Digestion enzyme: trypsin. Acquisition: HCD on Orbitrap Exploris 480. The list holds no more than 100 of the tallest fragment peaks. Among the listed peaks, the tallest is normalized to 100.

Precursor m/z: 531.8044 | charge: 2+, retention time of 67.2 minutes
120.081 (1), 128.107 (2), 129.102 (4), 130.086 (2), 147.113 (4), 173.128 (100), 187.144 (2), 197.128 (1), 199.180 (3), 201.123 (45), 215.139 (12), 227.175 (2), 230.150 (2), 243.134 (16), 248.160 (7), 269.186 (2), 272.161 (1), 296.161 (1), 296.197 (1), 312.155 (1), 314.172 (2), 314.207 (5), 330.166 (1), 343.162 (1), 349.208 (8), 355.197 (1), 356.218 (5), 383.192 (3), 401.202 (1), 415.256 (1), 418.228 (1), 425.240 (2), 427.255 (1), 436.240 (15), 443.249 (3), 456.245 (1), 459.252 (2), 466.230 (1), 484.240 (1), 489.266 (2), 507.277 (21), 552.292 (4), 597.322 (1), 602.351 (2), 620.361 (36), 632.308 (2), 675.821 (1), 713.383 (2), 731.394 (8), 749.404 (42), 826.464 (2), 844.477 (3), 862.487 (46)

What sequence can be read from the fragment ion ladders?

Precursor m/z 531.8044 at 2+ works out to 1061.594 Da neutral mass.

y ladder as read from the C-terminus, with water plus a proton (19.018) as the base:
y1 147.113: +128.095 = K
y2 248.160: +101.047 = T
y3 349.208: +101.048 = T
y4 436.240: +87.032 = S
y5 507.277: +71.037 = A
y6 620.361: +113.084 = L/I
y7 749.404: +129.043 = E
y8 862.487: +113.083 = L/I
Remainder from the last y ion to MH+: 200.11 = maybe L/I + S, or T + V; order not shown

Take a proton (1.007) as the start and read the b series from the N-terminus:
b2 201.123: +200.116 = maybe L/I + S, or T + V; order not shown
b3 314.207: +113.084 = L/I
b4 443.249: +129.042 = E

That gives [200.116]LELASTTK; these steps do not settle the rest. Mass does not tell L from I, so L stands for either.

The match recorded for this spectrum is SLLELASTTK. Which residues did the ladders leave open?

200.116: SL, 200.116 by calculation
The whole peptide comes to 1061.597 Da, against 1061.594 measured.

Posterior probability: 99%
Labelled peaks: 129.102: y1-H2O | 130.086: y1-NH3 | 147.113: y1 | 173.128: a2 | 199.180: internal LL-CO | 201.123: b2 | 215.139: internal LE-CO | 227.175: internal LL | 230.150: y2-H2O | 243.134: internal LE | 248.160: y2 | 272.161: internal LAS | 296.161: internal ELA-H2O | 296.197: b3-H2O | 314.172: internal ELA | 314.207: b3 | 349.208: y3 | 356.218: internal LLE | 401.202: internal ELAS | 415.256: a4 | 418.228: y4-H2O | 425.240: b4-H2O | 427.255: internal LELA | 436.240: y4 | 443.249: b4 | 489.266: y5-H2O | 507.277: y5 | 602.351: y6-H2O | 620.361: y6 | 731.394: y7-H2O | 749.404: y7 | 844.477: y8-H2O | 862.487: y8